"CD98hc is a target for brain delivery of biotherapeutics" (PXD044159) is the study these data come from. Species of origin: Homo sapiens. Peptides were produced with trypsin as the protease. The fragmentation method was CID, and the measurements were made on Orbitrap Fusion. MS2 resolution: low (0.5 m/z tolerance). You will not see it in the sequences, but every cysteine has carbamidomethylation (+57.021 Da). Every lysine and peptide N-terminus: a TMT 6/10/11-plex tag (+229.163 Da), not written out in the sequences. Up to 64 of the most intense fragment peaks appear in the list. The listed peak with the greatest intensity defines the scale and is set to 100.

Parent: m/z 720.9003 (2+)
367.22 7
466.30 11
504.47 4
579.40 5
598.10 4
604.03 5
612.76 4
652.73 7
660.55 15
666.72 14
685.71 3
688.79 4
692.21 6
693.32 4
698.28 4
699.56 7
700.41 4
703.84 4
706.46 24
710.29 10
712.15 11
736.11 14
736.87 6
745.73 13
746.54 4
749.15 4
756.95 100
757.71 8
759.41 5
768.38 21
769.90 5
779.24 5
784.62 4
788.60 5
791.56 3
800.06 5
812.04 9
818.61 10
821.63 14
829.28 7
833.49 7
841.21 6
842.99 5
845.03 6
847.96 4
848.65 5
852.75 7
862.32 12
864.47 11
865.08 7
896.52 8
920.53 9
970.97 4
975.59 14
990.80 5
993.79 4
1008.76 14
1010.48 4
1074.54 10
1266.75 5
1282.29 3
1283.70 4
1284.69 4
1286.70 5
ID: HVIGLQMGSNR
Estimated confidence: 0.70
Other candidates: nothing close
Measured neutral mass: 1439.786 Da
Marked peaks:
- b1, 367.22
- b2, 466.30
- b3, 579.40
- y6, 692.21
- y6 M+1, 693.32
- prec-H2O++, 712.15
- y8, 862.32
- y9, 975.59
- b7, 1008.76
- y10, 1074.54
- b10, 1266.75